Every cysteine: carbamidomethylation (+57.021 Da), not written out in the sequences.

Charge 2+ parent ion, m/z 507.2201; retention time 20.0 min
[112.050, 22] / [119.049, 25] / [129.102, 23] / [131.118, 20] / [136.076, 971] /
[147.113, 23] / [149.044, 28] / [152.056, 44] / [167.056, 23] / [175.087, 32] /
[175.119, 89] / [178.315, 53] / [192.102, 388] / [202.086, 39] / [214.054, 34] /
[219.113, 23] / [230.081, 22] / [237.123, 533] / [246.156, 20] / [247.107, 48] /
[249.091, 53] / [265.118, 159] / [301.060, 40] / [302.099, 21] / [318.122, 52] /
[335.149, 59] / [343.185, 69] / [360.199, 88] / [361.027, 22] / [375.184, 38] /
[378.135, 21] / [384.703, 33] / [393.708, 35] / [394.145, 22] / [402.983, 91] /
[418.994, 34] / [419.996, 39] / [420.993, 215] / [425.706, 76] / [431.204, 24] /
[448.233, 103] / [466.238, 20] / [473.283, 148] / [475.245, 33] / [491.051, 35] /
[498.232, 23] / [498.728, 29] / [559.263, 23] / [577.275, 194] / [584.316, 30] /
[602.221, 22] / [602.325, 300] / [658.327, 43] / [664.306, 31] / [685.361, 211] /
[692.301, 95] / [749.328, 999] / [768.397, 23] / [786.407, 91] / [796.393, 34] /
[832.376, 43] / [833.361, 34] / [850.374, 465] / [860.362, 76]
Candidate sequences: {"YTGDEICR": "firm, 99%"}
PTMs: only the fixed ones; Elemental formula: C41H64N12O16S; Error: -2.7 ppm; Share of listed intensity explained: 57%; Backbone bonds with an ion: 7 of 7; Measured neutral mass: 1012.426 Da
Peak assignments:
[112.050, 22] = unknown / [119.049, 25] = unknown / [129.102, 23] = unknown / [131.118, 20] = unknown / [136.076, 971] = imm. Y /
[147.113, 23] = unknown / [149.044, 28] = unknown / [152.056, 44] = unknown / [167.056, 23] = unknown / [175.087, 32] = unknown /
[175.119, 89] = y1 / [178.315, 53] = unknown / [192.102, 388] = unknown / [202.086, 39] = unknown / [214.054, 34] = unknown /
[219.113, 23] = unknown / [230.081, 22] = unknown / [237.123, 533] = a2 / [246.156, 20] = unknown / [247.107, 48] = b2-H2O /
[249.091, 53] = unknown / [265.118, 159] = b2 / [301.060, 40] = unknown / [302.099, 21] = int GDE / [318.122, 52] = y2-NH3 /
[335.149, 59] = y2 / [343.185, 69] = unknown / [360.199, 88] = unknown / [361.027, 22] = unknown / [375.184, 38] = unknown /
[378.135, 21] = unknown / [384.703, 33] = unknown / [393.708, 35] = unknown / [394.145, 22] = unknown / [402.983, 91] = unknown /
[418.994, 34] = unknown / [419.996, 39] = unknown / [420.993, 215] = unknown / [425.706, 76] = unknown / [431.204, 24] = y3-NH3 /
[448.233, 103] = y3 / [466.238, 20] = unknown / [473.283, 148] = unknown / [475.245, 33] = unknown / [491.051, 35] = unknown /
[498.232, 23] = unknown / [498.728, 29] = unknown / [559.263, 23] = y4-H2O / [577.275, 194] = y4 / [584.316, 30] = unknown /
[602.221, 22] = unknown / [602.325, 300] = unknown / [658.327, 43] = unknown / [664.306, 31] = unknown / [685.361, 211] = unknown /
[692.301, 95] = y5 / [749.328, 999] = y6 / [768.397, 23] = unknown / [786.407, 91] = unknown / [796.393, 34] = unknown /
[832.376, 43] = unknown / [833.361, 34] = unknown / [850.374, 465] = y7 / [860.362, 76] = unknown

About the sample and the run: The analysed material came from Arabidopsis thaliana. The sample: treatment: anti-FLAG immunoprecipitation. The proteins were cleaved with trypsin. Instrument and fragmentation method: Orbitrap Fusion Lumos, HCD.